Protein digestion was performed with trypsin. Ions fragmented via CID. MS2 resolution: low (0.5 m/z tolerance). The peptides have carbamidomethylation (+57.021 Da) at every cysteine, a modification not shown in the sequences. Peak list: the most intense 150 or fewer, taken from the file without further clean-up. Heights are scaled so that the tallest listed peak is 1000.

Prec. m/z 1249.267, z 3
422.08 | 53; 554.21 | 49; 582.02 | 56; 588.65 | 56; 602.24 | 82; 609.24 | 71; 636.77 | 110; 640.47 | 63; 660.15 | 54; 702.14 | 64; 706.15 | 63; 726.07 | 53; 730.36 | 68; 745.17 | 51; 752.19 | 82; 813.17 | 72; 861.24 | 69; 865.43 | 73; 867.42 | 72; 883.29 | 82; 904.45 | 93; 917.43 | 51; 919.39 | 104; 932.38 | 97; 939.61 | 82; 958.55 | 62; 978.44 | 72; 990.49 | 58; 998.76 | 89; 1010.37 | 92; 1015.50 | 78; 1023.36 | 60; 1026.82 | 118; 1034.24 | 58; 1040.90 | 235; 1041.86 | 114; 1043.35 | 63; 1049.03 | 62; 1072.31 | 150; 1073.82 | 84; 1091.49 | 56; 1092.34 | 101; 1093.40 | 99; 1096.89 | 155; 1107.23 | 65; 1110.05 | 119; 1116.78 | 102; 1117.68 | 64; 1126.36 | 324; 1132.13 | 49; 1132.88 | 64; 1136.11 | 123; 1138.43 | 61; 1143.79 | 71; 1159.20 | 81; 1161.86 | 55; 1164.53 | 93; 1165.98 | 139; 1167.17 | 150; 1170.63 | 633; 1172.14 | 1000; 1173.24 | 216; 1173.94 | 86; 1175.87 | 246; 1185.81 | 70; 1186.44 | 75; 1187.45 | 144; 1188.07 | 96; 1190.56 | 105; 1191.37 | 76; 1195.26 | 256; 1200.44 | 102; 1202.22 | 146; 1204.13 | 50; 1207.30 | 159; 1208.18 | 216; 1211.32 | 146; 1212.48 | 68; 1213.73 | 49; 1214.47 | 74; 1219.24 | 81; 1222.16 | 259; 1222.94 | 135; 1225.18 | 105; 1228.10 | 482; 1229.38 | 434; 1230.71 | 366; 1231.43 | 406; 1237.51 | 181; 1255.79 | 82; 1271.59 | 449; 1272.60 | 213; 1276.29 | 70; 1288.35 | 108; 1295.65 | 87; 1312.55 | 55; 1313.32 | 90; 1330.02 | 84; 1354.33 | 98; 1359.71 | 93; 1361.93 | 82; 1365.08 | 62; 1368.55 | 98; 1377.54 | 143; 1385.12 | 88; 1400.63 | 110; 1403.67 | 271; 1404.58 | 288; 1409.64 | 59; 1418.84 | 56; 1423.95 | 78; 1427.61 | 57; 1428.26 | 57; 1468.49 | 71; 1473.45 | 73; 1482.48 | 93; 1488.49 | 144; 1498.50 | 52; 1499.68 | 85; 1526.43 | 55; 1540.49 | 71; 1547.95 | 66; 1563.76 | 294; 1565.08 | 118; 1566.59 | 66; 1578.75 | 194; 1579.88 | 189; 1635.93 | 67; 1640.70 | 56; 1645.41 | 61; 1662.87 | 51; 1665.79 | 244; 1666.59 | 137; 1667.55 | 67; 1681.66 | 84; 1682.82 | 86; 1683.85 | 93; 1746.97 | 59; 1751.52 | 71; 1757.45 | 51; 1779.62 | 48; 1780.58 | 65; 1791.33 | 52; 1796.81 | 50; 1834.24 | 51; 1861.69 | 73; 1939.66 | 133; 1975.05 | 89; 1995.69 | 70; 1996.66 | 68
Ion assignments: 1172.14 (y21²⁺); 1170.63 (y11); 1271.59 (y12); 1229.38 (b24-H2O²⁺ or b13-H2O); 1563.76 (y14); 1404.58 (b15+i); 1403.67 (b15); 1665.79 (b17); 1040.90 (y19²⁺); 1272.60 (y12+i); 1400.63 (y13); 1164.53 (b23-H2O²⁺); 998.76 (b20²⁺); 1499.68 (b29-H2O²⁺); 883.29 (b10-H2O); 602.24 (y5); 730.36 (y7); 1566.59 (b16); 1791.33 (b35-H2O²⁺); 1662.87 (y15)
ID: IASETSPGSACSVGVYVNCGSVYETPETLGATQLLK
Probability correct: 90%
Modifications: only the fixed ones
Cleavages seen: 11 of 35
Observed mass: 3744.779 Da
Stretches of unproven order: I1-V15, N18-G20, P26-L29, G30-A31, T32-K36